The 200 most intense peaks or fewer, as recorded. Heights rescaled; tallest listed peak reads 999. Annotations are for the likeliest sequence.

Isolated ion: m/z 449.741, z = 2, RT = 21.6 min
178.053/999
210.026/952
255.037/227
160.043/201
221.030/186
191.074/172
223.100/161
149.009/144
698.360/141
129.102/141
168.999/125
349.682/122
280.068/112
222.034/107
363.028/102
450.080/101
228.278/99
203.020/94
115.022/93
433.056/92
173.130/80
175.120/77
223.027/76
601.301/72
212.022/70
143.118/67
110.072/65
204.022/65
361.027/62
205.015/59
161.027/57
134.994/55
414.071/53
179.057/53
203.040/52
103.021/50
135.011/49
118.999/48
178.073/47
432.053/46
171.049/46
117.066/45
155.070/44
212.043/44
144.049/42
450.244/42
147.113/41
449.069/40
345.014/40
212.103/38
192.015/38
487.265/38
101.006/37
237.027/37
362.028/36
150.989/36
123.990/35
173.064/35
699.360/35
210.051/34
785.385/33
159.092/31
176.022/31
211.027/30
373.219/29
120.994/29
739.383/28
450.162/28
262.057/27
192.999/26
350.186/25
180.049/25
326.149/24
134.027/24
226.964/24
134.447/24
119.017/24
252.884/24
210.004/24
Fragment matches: 175.120 -> y1 +R | 373.219 -> y3 +PT | 487.265 -> y4 +N | 601.301 -> y5 +N | 698.360 -> y6 +P | 349.682 -> y6(2+) | 785.385 -> y7 +S | 173.130 -> a2 | 350.186 -> y6(2+) 13C | 699.360 -> y6 13C
Peptide: ISPNNPTR [0.90]
Mods: none; Calculated monoisotopic mass: 897.4668 Da; Share of listed intensity explained: 9%; Bond coverage: 6 of 7; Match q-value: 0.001

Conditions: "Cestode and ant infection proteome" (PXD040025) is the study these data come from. In terms of species, the sample is from Temnothorax nylanderi. Cleavage enzyme: trypsin. MS2 spectra: HCD, acquired on Q Exactive HF.